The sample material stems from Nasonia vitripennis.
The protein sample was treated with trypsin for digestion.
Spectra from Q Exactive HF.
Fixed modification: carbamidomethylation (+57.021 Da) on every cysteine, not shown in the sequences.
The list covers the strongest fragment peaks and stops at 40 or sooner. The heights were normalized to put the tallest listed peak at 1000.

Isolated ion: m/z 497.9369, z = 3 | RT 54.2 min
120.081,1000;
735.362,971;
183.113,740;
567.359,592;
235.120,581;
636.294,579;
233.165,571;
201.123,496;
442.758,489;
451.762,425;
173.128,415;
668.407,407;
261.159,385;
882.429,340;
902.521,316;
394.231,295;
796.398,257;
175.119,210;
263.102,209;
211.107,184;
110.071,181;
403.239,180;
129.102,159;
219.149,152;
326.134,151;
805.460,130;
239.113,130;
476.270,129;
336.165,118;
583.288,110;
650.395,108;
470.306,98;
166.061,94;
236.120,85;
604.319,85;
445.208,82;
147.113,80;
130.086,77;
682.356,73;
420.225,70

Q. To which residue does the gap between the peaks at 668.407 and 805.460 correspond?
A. With a residue mass of 137.059, histidine (H) matches the gap of 137.053.

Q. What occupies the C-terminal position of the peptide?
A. R, that is, arginine.

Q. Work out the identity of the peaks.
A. immonium H = 110.071, immonium F = 120.081, y1 = 175.119, a2 = 201.123, b2-H2O = 211.107, int. PH = 235.120, int. HT = 239.113, int. DF = 263.102, b3-H2O = 326.134, int. PHT = 336.165, y7-H2O(2+) = 394.231, y7(2+) = 403.239, y8-H2O(2+) = 442.758, y8(2+) = 451.762, y4 = 470.306, y5 = 567.359, y6-H2O = 650.395, y6 = 668.407, y7 = 805.460, y8 = 902.521

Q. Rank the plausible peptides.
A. EVDFVPHTPPVVR
Est. probability: 0.99